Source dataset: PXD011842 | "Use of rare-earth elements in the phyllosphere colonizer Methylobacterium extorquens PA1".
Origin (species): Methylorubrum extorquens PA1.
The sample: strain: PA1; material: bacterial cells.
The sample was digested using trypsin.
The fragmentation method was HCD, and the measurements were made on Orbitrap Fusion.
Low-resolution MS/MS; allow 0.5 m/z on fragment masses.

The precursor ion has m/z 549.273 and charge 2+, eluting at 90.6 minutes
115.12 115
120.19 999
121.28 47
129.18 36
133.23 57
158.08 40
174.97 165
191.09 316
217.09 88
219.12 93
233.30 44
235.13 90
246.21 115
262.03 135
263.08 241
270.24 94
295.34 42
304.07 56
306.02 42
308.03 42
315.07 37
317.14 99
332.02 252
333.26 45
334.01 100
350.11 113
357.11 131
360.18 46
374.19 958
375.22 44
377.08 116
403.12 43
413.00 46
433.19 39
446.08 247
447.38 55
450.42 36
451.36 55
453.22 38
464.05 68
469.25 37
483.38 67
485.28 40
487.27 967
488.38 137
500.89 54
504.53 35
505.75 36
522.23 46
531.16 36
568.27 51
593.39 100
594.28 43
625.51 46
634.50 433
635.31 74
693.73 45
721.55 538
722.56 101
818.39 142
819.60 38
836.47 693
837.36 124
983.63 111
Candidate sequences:
  [Carbamyl]-AFDSFIGAAR - 0.85
Modified residues: carbamylation on the N-terminus | Calculated monoisotopic mass: 1096.5302 Da | Cleavages seen: 9 of 9 | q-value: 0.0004 | Measured neutral mass: 1096.531 Da | Stretches of unproven order: none
Explained peaks: 115.12 [b1], 120.19 [imm F], 158.08 [y1-NH3], 174.97 [y1], 246.21 [y2], 262.03 [b2], 317.14 [y3], 357.11 [y4-NH3], 374.19 [y4], 375.22 [y4 isotope], 377.08 [b3], 446.08 [b4-H2O], 464.05 [b4], 469.25 [y5-H2O], 487.27 [y5], 488.38 [y5 isotope], 593.39 [b5-H2O], 594.28 [b5-H2O isotope], 634.50 [y6], 635.31 [y6 isotope], 721.55 [y7], 722.56 [y7 isotope], 818.39 [y8-H2O], 836.47 [y8], 837.36 [y8 isotope], 983.63 [y9]